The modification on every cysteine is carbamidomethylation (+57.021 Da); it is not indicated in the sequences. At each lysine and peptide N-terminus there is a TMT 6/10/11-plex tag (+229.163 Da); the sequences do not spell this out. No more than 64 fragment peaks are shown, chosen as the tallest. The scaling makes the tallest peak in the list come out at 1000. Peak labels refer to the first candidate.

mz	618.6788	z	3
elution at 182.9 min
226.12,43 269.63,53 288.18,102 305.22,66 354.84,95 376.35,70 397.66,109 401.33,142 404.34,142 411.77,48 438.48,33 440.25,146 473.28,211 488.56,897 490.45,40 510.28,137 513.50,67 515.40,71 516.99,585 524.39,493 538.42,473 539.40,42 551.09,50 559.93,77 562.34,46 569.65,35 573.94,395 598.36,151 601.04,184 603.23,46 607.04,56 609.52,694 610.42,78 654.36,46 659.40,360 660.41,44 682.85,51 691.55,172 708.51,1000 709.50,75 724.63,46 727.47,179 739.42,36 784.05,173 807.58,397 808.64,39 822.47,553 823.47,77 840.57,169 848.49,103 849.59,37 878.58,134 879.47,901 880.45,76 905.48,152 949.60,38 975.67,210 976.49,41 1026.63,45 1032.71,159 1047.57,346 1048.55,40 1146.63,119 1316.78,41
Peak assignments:
y6: 708.51
b6: 879.47
y9²⁺: 488.56
y5: 609.52
y10²⁺: 516.99
b5: 822.47
b8²⁺: 524.39
y4: 538.42
y7: 807.58
b9²⁺: 573.94
b4: 659.40
b8: 1047.57
b3: 473.28
y9: 975.67
b12²⁺: 727.47
b13²⁺: 784.05
y12²⁺: 691.55
b14²⁺: 840.57
y10: 1032.71
y11²⁺: 598.36
y8²⁺ or b6²⁺: 440.25
y7²⁺: 404.34
y3: 401.33
y8: 878.58
b9: 1146.63
y2: 288.18
y6²⁺: 354.84
y5 13C: 610.42
b5 13C: 823.47
b6 13C: 880.45
y6 13C: 709.50
b8-H2O²⁺: 515.40
y5²⁺: 305.22
b4 13C: 660.41
y4 13C: 539.40
b11: 1316.78
b8 13C: 1048.55
y7 13C: 808.64
Match: AGDWYGPAVVAHILR, probability 99%
Precursor error: -0.3 ppm
Share of listed intensity explained: 86%
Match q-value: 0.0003

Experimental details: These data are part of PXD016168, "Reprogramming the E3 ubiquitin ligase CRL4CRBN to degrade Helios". This sample is of Homo sapiens origin. The sample: run type: fraction series; strain: Jurkat; material: cells; health: T-cell acute lymphoblastic leukemia cell line; time: 4 hours; tmt channels: vehicle (DMSO) x3, ALV1 1 µM, ALV2 1 µM; fraction: 13. The digestion used trypsin. Fragment spectra were generated by CID and measured on Orbitrap Fusion Lumos. The fragment scans are low resolution (about ±0.5 m/z).